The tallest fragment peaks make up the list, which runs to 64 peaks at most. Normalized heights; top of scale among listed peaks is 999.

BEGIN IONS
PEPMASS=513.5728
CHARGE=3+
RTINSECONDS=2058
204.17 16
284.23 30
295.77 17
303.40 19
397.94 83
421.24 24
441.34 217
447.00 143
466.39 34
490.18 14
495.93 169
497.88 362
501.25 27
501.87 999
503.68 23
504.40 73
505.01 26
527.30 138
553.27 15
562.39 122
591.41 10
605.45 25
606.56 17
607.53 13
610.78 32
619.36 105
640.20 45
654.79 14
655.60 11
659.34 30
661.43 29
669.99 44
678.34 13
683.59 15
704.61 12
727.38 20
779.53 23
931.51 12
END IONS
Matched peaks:
397.94 → y7 2+
441.34 → y8 2+
497.88 → y9 2+
562.39 → y10 2+
619.36 → y11 2+
669.99 → y12 2+
447.00 → y12 3+
284.23 → b3-H2O
527.30 → b5-H2O
640.20 → b6-H2O
466.39 → b9-H2O 2+
659.34 → b12-H2O 2+
Potential peptides:
  EATNELSGFDRDGK - 99%
Monoisotopic mass: 1537.7009 Da; Cleavages seen: 6 of 13; Order not fixed by the main ion series: E1-A2, G8-K14

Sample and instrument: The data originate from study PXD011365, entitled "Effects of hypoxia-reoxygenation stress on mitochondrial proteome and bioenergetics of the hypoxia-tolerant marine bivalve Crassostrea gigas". The sample derives from Magallana gigas. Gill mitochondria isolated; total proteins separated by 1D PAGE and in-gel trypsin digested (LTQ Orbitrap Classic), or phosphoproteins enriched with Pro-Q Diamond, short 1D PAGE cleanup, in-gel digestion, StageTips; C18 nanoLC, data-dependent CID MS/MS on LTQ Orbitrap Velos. Recorded for this sample: material: gill mitochondria. The protein sample was treated with trypsin for digestion. Fragmentation: CID. Fragment masses are of low resolution, good to about 0.5 m/z.